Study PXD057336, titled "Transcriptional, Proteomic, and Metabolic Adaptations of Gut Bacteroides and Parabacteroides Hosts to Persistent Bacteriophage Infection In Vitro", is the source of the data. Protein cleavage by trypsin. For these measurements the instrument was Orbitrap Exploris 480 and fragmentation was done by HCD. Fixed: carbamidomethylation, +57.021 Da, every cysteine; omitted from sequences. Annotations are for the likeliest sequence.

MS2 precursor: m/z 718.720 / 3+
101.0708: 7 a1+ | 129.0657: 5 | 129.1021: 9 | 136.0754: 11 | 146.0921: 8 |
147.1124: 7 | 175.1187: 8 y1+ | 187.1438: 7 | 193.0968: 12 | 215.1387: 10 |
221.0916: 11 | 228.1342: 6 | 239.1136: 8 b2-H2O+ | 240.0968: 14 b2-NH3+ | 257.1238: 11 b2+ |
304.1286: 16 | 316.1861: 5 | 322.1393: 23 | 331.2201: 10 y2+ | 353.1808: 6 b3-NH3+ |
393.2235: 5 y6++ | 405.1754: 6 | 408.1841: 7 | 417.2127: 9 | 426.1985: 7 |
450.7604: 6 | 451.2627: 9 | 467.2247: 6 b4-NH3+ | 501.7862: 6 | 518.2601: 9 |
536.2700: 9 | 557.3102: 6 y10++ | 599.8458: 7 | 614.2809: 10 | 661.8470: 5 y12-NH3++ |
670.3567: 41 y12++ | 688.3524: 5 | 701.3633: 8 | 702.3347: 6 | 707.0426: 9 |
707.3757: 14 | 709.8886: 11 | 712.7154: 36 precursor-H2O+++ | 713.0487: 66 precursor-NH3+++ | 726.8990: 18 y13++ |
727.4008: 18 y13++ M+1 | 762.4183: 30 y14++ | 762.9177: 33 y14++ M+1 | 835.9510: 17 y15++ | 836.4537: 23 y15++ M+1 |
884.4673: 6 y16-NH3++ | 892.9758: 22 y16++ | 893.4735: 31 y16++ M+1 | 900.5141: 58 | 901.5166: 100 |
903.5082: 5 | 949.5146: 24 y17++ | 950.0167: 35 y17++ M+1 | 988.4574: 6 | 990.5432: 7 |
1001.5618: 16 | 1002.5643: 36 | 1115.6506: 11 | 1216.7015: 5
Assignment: QQLNFALPEGASIKPNDRR
Certainty: firm, 99%
Lower-ranked matches: none close
Mods: none
Chemical formula: C93H152N30O29
Share of listed intensity explained: 49%
Bond coverage: 10 of 18
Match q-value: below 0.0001
Probable co-eluting peptide: GYTLTPAQTATALK, charge 2, m/z 718.39; its peaks: 147.1124 [y1+]; 221.0916 [b2+]; 322.1393 [b3+]; 536.2700 [b5+]; 900.5141 [y9+]; 1001.5618 [y10+]